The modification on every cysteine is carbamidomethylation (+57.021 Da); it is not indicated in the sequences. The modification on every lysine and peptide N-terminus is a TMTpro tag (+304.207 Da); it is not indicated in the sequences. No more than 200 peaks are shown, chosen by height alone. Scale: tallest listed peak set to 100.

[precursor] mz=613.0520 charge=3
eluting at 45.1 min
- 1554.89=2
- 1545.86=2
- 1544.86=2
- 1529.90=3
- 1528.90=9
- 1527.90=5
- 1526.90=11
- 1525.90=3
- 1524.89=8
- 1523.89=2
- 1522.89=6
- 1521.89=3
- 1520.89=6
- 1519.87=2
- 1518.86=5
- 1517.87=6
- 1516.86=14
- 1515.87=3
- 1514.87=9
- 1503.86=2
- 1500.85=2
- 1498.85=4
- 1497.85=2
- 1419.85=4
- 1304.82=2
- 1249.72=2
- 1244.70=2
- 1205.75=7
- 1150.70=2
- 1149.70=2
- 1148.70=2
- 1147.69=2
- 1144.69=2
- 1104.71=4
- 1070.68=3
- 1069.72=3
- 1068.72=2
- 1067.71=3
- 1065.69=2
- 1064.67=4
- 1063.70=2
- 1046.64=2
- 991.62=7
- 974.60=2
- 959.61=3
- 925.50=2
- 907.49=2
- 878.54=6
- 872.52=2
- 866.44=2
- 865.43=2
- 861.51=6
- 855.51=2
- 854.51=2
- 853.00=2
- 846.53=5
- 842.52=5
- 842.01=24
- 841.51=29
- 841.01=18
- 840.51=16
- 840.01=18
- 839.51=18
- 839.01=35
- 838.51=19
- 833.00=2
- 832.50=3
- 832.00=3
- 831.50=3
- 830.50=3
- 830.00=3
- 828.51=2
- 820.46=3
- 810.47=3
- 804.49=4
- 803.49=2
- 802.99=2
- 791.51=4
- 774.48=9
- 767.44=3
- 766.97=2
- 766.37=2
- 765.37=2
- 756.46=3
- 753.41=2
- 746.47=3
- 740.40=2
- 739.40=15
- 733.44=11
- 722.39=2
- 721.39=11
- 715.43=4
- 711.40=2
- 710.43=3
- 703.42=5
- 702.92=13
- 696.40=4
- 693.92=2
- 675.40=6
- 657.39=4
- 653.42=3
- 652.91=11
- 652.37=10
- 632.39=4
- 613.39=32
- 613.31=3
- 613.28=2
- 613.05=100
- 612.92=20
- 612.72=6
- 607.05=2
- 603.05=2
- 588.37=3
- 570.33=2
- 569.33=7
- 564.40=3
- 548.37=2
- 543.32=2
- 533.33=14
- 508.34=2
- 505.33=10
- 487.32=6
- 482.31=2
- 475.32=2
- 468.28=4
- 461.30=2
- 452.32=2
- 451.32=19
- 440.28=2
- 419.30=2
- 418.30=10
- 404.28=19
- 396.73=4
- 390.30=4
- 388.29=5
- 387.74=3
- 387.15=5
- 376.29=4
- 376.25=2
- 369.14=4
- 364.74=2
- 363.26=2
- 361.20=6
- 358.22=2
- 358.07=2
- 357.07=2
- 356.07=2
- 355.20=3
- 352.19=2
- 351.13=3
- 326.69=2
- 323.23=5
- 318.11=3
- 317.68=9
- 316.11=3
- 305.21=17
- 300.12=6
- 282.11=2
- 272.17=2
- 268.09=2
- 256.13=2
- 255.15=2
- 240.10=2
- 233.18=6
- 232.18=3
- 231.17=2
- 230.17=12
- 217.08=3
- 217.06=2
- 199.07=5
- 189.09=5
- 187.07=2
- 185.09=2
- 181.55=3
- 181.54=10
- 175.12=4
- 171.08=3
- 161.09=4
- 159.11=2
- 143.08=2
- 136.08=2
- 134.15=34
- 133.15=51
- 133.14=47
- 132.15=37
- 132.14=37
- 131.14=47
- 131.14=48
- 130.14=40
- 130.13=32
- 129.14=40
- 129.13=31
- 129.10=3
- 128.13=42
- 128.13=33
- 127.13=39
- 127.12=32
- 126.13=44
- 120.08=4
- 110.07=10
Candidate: LDVTILSPSRK
Posterior probability: 0.99
Modified residues: only the fixed ones; Formula: C70[13C]14H147N17[15N]4O23; Calculated mass: 1836.1330 Da; Intensity explained: 57%; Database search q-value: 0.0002; Protein match: Filamin-B (Flnb, Q80X90); Taxon: Mus musculus; Neutral mass: 1836.134 Da
Matched peaks: y1 451.32; y4 791.51; y5 878.54; y6 991.62; y7 1104.71; y8 1205.75; y9 1304.82; y9 2+ 652.91; y10 1419.85; y10 2+ 710.43; b1 418.30; b2 533.33; b3 632.39; b4 733.44; b5 846.53; b6 959.61; b7 1046.64; b10 2+ 693.92; y4-NH3 774.48; y4-NH3 2+ 387.74; y5-NH3 861.51; y6-NH3 974.60; b4-H2O 715.43; b5-H2O 828.51; a1 390.30; a2 505.33; precursor-H2O 3+ 607.05; precursor 3+ 613.05; tag ion 305.21; reporter ion 126.13; reporter ion 127.12; reporter ion 127.13; reporter ion 128.13; reporter ion 128.13; reporter ion 129.13; reporter ion 129.14; reporter ion 130.13; reporter ion 130.14; reporter ion 131.14; reporter ion 131.14; reporter ion 132.14; reporter ion 132.15; reporter ion 133.14; reporter ion 133.15; reporter ion 134.15; b1 M+1 419.30; y1 M+1 452.32; precursor 3+ M+1 613.39; y9 2+ M+1 653.42

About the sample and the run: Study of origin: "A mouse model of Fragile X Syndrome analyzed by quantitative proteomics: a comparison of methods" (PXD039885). The sample under study is from Mus musculus. Cryopulverized cerebellum lysed by sonication, DTT/CAA, SP3 cleanup and on-bead Trypsin/LysC digestion; TMTpro labeling and high pH reverse phase fractionation; EASY-nLC 1200, 50 cm EASY-Spray column, Orbitrap Eclipse with MS2, SPS-MS3 or RTS-MS3 acquisition. Experimental condition: material: cerebellum; tmt mix: wild type and Fmr1 knockout. Proteolysis was carried out with trypsin. These are HCD spectra acquired on Orbitrap Eclipse.